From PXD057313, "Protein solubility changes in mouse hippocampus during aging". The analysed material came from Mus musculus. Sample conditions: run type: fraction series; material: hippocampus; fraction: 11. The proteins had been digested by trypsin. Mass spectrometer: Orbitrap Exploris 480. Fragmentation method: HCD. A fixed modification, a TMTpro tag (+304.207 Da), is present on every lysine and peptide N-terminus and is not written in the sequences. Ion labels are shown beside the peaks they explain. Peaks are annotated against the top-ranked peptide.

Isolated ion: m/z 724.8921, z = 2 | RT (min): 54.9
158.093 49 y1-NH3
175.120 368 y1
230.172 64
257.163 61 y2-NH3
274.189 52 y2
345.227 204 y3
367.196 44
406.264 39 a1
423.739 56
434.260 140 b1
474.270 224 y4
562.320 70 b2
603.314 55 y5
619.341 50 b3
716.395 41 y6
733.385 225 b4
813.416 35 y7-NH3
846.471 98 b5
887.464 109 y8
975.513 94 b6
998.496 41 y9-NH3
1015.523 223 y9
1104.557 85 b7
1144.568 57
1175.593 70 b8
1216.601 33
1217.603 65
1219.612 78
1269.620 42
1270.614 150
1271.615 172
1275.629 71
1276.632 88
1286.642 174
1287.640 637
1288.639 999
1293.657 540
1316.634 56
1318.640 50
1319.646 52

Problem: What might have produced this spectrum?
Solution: EQGNIEEAVR - 99%